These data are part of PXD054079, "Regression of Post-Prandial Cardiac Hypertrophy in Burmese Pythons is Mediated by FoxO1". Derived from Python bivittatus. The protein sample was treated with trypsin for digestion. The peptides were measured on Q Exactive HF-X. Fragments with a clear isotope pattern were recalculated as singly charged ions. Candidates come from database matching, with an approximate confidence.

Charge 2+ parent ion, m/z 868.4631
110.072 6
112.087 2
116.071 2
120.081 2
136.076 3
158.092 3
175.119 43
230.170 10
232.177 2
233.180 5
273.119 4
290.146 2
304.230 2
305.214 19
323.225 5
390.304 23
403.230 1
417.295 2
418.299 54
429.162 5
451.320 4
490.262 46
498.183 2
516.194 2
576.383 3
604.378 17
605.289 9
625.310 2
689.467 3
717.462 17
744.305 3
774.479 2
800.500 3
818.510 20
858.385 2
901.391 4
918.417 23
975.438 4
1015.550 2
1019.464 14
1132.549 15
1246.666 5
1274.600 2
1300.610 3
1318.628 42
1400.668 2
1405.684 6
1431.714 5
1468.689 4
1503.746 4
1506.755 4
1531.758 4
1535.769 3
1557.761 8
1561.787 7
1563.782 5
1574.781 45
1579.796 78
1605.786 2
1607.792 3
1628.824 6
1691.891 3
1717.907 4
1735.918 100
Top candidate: [+304.2071]-IWLTPSEN[+0.9840]SIDR (prob. 99%)
Formula: C71[13C]7H123N17[15N]2O25
Calculated monoisotopic mass: 1734.9113 Da
Matched intensity: 65%
From protein: Acyl-coenzyme A thioesterase THEM4 (THEM4, A0A9F2N6E3)
Annotation: {"y1": 175.119, "y2": 290.146, "y3": 403.230, "y4": 490.262, "y5": 605.289, "y8": 918.417, "y9": 1019.464, "y10": 1132.549, "y11": 1318.628, "b1": 418.299, "b2": 604.378, "b3": 717.462, "b4": 818.510, "b8": 1246.666, "y1-NH3": 158.092, "y2-NH3": 273.119, "y8-NH3": 901.391, "y11-H2O": 1300.610, "b4-H2O": 800.500, "a1": 390.304, "a2": 576.383, "a3": 689.467, "precursor": 1735.918, "internal PSEN[+0.9840]": 429.162, "internal PSEN[+0.9840]S": 516.194, "Imm-R-NH3": 112.087, "whole tag": 305.214}